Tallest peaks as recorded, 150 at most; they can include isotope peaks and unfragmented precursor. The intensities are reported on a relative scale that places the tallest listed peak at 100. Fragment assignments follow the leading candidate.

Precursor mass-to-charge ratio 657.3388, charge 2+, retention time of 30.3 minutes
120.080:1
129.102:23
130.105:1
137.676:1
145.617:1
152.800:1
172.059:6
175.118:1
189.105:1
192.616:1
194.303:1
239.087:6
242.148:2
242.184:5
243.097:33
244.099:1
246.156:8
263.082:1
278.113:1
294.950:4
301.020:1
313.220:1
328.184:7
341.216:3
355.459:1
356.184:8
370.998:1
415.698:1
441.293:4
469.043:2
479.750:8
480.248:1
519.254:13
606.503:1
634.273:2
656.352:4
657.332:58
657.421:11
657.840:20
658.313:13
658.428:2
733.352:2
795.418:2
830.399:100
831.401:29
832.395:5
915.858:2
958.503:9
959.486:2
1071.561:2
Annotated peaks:
y1 175.118
y2 246.156
y5 519.254
y6 634.273
y7 733.352
y8 830.399
y8 2+ 415.698
y9 958.503
y9 2+ 479.750
y10 1071.561
b1 172.059
b2 243.097
b3 356.184
b7 795.418
a3 328.184
int(LK) 242.184
int(ALK) 313.220
b2 isotope 244.099
y9 2+ isotope 480.248
y8 isotope 831.401
Candidate sequences:
  (+42.01)-EALKPVDSGEAR (near certain, 99%)
Elemental formula: C55H92N16O21
Theoretical neutral mass: 1312.6623 Da
Bonds covered: 9 of 11
From protein: Elongator complex protein 6 (ELP6, Q0PNE2)
Residues: 124-135
Protein's organism: Homo sapiens
Stretches of unproven order: S8-E10

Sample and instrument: The biological source of the sample is Homo sapiens. For digestion, trypsin was used. The method of fragmentation was HCD.